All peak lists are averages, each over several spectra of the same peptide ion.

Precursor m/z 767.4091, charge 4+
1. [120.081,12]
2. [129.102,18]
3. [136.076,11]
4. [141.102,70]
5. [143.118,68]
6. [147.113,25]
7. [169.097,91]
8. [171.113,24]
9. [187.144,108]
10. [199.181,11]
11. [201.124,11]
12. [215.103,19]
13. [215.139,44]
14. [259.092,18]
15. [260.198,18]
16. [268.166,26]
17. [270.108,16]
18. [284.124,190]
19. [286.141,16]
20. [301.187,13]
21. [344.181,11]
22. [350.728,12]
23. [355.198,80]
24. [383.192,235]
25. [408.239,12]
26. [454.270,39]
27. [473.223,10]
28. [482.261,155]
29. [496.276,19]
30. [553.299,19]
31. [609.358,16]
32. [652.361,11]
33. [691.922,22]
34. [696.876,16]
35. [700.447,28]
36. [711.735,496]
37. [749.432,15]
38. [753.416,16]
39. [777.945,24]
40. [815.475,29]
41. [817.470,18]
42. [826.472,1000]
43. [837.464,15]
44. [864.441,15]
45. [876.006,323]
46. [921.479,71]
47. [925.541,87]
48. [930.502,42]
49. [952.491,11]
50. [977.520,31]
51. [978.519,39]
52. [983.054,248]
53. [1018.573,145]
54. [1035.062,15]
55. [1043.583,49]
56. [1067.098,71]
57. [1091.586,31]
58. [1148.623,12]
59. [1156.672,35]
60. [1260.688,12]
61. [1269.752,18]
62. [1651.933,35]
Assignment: TLEEVEAINLLPAHEFPTDKAAIELFR
Estimated probability: 90%
Formula: C140H220N34O43
Monoisotopic mass: 3065.6074 Da
Matched intensity: 7%
Labelled peaks: 120.08 immonium F, 187.14 a2, 215.14 b2, 344.18 b3, 473.22 b4, 864.44 y15-NH3++, 921.48 y16++, 952.49 b17++, 1091.59 y19++, 1260.69 y11

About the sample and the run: Sample origin: Escherichia coli. Precursor fragmentation: HCD.